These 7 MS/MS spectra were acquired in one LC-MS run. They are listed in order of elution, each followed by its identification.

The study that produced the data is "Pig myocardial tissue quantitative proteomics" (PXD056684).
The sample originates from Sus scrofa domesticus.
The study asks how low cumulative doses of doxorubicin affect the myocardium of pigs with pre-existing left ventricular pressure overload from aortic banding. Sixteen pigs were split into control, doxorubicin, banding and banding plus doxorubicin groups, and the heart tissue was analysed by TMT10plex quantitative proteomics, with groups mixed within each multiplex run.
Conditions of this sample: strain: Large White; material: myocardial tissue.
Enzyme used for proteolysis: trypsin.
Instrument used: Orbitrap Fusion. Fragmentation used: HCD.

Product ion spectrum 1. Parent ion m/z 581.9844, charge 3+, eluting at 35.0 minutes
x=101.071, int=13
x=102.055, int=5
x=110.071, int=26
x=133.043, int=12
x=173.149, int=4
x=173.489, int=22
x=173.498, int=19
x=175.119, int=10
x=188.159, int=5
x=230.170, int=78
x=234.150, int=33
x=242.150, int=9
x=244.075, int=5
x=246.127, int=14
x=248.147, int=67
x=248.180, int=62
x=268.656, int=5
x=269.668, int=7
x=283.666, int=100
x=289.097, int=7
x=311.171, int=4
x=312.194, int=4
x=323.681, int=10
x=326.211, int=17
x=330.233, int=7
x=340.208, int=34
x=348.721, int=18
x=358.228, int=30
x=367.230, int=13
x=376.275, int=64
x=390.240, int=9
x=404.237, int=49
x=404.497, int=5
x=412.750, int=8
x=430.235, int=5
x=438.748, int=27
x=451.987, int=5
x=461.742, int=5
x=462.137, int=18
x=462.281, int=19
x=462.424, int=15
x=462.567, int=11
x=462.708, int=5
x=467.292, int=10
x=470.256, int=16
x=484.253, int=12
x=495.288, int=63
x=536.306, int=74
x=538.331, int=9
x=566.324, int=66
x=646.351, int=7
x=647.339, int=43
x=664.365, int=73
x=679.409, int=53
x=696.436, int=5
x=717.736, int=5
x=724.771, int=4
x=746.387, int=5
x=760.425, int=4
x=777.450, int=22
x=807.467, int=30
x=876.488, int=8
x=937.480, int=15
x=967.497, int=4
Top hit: [+229.1629]-QHALQC[+57.0215]IQC[+57.0215]K[+229.1629] (0.99)
Explained peaks: 376.275 (y1), 536.306 (y2), 268.656 (y2²⁺), 664.365 (y3), 777.450 (y4), 937.480 (y5), 358.228 (b1), 495.288 (b2), 248.147 (b2²⁺), 566.324 (b3), 283.666 (b3²⁺), 679.409 (b4), 340.208 (b4²⁺), 807.467 (b5), 404.237 (b5²⁺), 967.497 (b6), 484.253 (b6²⁺), 646.351 (y3-H2O), 647.339 (y3-NH3), 760.425 (y4-NH3), 330.233 (a1), 467.292 (a2), 538.331 (a3), 242.150 (internal-LQ), 289.097 (internal-QC[+57.0215]), 101.071 (imm. Q), 110.071 (imm. H), 133.043 (imm. C(cam)), 230.170 (tag ion)

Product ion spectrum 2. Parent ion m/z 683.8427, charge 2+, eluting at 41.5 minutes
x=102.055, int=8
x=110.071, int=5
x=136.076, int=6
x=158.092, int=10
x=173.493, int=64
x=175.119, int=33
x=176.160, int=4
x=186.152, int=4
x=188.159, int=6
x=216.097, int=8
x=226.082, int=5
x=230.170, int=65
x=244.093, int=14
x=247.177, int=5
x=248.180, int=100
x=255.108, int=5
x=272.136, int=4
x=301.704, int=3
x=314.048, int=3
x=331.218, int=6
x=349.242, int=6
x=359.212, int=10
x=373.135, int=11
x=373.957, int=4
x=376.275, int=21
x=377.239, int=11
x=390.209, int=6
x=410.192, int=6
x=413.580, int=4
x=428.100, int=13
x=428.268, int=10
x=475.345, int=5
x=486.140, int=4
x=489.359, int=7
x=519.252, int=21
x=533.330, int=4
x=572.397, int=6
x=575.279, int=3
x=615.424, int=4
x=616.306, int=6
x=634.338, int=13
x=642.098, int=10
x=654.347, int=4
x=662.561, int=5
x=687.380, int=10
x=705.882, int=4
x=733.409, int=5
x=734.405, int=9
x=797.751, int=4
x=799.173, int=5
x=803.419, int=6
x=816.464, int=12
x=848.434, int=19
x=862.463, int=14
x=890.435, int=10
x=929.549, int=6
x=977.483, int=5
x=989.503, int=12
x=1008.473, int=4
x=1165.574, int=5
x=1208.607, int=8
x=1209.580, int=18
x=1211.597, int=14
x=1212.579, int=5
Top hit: [+229.1629]-EFQVDETNR (0.99)
Explained peaks: 175.119 (y1), 390.209 (y3), 519.252 (y4), 1008.473 (y8), 359.212 (b1), 634.338 (b3), 733.409 (b4), 848.434 (b5), 977.483 (b6), 158.092 (y1-NH3), 272.136 (y2-NH3), 331.218 (a1), 102.055 (imm. E), 230.170 (tag ion)
Probable co-eluting peptide: [+229.1629]-FVGGSGQVTER (2+), giving 533.330 (b3), 734.405 (b6), 862.463 (b7), 890.435 (y9), 989.503 (y10)

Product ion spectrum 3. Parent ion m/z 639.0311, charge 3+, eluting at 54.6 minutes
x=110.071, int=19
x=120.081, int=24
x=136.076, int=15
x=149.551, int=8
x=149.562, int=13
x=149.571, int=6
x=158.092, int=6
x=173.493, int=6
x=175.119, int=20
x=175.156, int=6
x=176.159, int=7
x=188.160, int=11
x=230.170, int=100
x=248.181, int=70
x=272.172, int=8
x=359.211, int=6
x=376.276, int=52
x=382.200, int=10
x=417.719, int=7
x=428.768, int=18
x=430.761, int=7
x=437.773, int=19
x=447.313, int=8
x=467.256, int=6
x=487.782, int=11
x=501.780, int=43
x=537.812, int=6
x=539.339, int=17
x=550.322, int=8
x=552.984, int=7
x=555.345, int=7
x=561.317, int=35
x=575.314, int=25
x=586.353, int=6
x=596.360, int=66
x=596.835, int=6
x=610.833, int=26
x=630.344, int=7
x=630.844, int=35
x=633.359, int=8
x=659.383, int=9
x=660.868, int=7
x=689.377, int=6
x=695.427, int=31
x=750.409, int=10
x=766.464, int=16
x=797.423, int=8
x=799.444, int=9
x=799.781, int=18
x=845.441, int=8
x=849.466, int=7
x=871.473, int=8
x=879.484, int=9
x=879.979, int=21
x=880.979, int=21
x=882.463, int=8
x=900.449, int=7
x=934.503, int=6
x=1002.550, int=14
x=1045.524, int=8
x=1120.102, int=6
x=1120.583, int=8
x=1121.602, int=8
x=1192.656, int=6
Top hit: [+229.1629]-SRVTQSNFAVGYK[+229.1629] (0.99)
Explained peaks: 376.276 (y1), 539.339 (y2), 596.360 (y3), 695.427 (y4), 766.464 (y5), 1002.550 (b7), 501.780 (b7²⁺), 575.314 (b8²⁺), 610.833 (b9²⁺), 555.345 (b3-NH3), 633.359 (parent-NH3³⁺), 120.081 (imm. F), 136.076 (imm. Y), 230.170 (tag ion)

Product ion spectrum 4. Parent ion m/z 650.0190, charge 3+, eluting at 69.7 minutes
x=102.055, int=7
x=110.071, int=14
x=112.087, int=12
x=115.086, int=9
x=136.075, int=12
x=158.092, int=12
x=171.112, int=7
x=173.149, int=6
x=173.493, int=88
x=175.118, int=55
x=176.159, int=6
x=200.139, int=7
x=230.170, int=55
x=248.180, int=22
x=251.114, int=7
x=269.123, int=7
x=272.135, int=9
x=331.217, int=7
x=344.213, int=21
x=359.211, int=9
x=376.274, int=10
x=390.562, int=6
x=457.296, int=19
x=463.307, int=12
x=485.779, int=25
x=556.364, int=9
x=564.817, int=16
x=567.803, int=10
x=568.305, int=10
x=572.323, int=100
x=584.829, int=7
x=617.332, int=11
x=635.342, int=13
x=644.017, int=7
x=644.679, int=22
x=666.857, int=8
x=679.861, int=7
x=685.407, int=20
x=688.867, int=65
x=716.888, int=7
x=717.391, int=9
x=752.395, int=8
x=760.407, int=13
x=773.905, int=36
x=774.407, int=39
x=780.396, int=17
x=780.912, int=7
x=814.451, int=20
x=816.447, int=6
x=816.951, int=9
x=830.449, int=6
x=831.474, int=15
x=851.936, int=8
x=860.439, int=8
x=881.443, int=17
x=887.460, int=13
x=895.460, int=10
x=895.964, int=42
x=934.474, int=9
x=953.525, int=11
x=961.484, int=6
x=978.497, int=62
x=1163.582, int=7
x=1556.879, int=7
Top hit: [+229.1629]-NLDIERPTYTNLNR (0.99)
Explained peaks: 175.118 (y1), 617.332 (y5), 780.396 (y6), 881.443 (y7), 978.497 (y8), 567.803 (y9²⁺), 688.867 (y11²⁺), 344.213 (b1), 457.296 (b2), 572.323 (b3), 685.407 (b4), 814.451 (b5), 485.779 (b6²⁺), 584.829 (b8²⁺), 716.888 (b10²⁺), 773.905 (b11²⁺), 830.449 (b12²⁺), 887.460 (b13²⁺), 158.092 (y1-NH3), 272.135 (y2-NH3), 679.861 (y11-H2O²⁺), 953.525 (b6-NH3), 644.017 (parent-H2O³⁺), 102.055 (imm. E), 112.087 (imm. R-NH3), 136.075 (imm. Y), 230.170 (tag ion), 568.305 (y9²⁺ M+1), 717.391 (b10²⁺ M+1), 774.407 (b11²⁺ M+1)

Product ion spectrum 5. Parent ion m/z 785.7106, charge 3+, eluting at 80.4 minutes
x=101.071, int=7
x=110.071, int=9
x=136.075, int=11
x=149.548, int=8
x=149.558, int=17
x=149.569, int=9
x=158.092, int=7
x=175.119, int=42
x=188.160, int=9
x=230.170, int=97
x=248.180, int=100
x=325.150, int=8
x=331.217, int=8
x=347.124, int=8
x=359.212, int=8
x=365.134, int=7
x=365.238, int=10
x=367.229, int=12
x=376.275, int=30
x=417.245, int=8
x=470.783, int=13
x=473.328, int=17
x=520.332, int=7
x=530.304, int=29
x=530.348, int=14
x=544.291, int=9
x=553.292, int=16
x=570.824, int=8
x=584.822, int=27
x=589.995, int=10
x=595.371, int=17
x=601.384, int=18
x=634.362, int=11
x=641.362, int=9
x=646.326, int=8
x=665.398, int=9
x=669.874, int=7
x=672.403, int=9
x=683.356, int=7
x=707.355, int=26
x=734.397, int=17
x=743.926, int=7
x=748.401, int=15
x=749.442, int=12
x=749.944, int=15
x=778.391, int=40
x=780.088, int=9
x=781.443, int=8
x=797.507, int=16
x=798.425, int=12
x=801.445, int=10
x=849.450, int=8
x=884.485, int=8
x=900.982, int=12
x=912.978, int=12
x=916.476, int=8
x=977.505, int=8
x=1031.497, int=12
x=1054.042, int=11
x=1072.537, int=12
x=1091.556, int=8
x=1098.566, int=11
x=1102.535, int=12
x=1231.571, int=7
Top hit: [+229.1629]-TTTTNTQM[+15.9949]EADDEAALLER (0.99)
Explained peaks: 175.119 (y1), 417.245 (y3), 672.403 (y6), 801.445 (y7), 916.476 (y8), 1031.497 (y9), 1102.535 (y10), 1231.571 (y11), 331.217 (b1), 634.362 (b4), 748.401 (b5), 849.450 (b6), 977.505 (b7), 158.092 (y1-NH3), 101.071 (imm. Q), 230.170 (tag ion)

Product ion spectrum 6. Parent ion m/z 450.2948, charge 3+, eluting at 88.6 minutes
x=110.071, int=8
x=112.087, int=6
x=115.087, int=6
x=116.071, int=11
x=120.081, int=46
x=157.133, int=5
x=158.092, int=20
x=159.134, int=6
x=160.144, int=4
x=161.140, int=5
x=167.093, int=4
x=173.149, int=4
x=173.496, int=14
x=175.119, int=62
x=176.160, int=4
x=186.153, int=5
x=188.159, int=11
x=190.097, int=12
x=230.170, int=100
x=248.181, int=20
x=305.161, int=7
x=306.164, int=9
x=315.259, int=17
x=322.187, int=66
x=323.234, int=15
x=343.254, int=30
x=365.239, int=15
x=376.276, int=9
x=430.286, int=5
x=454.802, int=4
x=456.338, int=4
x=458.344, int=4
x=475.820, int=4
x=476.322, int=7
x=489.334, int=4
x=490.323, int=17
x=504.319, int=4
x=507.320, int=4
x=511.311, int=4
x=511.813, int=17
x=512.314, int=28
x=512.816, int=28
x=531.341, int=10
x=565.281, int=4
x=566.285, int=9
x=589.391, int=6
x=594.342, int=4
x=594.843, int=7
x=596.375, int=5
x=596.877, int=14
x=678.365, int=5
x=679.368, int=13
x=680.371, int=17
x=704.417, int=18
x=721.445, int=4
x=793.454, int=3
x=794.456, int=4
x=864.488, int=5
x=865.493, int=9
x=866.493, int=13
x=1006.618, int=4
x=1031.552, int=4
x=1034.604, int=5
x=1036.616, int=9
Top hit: [+229.1629]-LFVDK[+229.1629]IR (0.99)
Explained peaks: 175.119 (y1), 323.234 (y3²⁺), 430.286 (y5²⁺), 1006.618 (y6), 343.254 (b1), 490.323 (b2), 589.391 (b3), 704.417 (b4), 531.341 (b5²⁺), 158.092 (y1-NH3), 315.259 (a1), 112.087 (imm. R-NH3), 120.081 (imm. F), 230.170 (tag ion)

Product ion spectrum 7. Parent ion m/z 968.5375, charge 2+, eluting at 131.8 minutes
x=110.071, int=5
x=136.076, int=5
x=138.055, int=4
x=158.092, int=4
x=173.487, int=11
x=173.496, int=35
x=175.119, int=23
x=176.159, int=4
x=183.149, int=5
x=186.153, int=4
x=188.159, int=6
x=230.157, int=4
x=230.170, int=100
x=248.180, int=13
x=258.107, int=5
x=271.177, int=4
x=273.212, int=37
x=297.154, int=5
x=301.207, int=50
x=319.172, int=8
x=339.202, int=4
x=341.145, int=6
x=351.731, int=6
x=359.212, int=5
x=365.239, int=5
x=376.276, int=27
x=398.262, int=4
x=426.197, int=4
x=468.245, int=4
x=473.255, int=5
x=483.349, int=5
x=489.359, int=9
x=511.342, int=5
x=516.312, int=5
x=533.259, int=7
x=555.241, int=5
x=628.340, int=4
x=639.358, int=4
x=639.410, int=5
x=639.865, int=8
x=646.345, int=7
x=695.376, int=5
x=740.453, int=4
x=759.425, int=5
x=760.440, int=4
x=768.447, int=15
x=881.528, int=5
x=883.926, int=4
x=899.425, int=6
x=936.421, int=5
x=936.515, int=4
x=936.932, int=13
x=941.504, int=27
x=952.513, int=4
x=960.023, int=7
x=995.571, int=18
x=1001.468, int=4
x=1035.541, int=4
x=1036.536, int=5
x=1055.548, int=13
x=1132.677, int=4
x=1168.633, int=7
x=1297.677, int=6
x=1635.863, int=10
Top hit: [+229.1629]-APLQELNPAQEEVLR (0.99)
Explained peaks: 175.119 (y1), 516.312 (y4), 941.504 (y8), 1055.548 (y9), 1168.633 (y10), 1297.677 (y11), 1635.863 (y14), 301.207 (b1), 398.262 (b2), 511.342 (b3), 639.410 (b4), 768.447 (b5), 881.528 (b6), 995.571 (b7), 158.092 (y1-NH3), 271.177 (y2-NH3), 273.212 (a1), 483.349 (a3), 740.453 (a5), 960.023 (parent-NH3²⁺), 297.154 (internal-PAQ), 339.202 (internal-PLQ), 426.197 (internal-PAQE), 468.245 (internal-PLQE), 555.241 (internal-PAQEE), 695.376 (internal-PLQELN), 230.170 (tag ion)